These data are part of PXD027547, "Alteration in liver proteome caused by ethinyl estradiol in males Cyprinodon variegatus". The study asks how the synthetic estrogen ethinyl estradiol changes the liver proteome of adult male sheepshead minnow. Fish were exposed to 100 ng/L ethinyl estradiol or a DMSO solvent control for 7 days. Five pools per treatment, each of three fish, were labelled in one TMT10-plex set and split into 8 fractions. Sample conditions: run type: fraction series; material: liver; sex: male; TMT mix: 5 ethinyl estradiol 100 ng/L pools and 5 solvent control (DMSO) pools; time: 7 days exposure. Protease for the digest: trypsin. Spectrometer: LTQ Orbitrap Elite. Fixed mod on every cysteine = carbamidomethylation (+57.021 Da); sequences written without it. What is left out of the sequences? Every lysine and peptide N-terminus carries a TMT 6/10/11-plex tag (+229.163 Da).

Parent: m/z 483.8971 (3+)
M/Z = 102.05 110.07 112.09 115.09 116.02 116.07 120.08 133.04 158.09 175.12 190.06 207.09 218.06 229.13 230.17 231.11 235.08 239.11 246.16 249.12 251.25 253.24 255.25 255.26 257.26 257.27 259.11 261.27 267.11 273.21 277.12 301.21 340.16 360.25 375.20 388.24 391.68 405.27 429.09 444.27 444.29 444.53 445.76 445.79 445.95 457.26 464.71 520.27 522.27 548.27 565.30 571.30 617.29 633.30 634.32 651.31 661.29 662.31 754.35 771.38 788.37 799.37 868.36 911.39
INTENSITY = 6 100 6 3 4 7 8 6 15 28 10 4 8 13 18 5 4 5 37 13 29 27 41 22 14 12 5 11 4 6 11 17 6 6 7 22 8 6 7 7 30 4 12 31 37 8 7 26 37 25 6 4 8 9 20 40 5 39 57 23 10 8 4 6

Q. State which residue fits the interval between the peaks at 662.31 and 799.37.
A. Observed difference: 137.06. Matching residue: histidine (H). Residue mass: 137.06.

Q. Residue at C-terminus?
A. Residue: arginine (R).

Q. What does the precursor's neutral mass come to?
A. 1448.669 Da, where the mass equals 3 times (m/z − 1.00728).

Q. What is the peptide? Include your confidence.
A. ASCNHEFEAR
Estimated probability: 0.99

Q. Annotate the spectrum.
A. 175.12 = y1 +R, 246.16 = y2 +A, 375.20 = y3 +E, 522.27 = y4 +F, 651.31 = y5 +E, 788.37 = y6 +H, 301.21 = b1 +A, 388.24 = b2 +S, 548.27 = b3 +C, 662.31 = b4 +N, 799.37 = b5 +H, 464.71 = b6^2 +E, 158.09 = y1-NH3, 229.13 = y2-NH3, 633.30 = y5-H2O, 391.68 = b5-NH3^2, 911.39 = b6-NH3, 273.21 = a1, 360.25 = a2, 520.27 = a3, 634.32 = a4, 771.38 = a5, 239.11 = int(HE-CO), 249.12 = int(EF-CO), 259.11 = int(EF-H2O), 267.11 = int(HE), 277.12 = int(EF), 102.05 = imm. E, 110.07 = imm. H, 112.09 = imm. R-NH3, 120.08 = imm. F, 133.04 = imm. C(cam), 230.17 = whole tag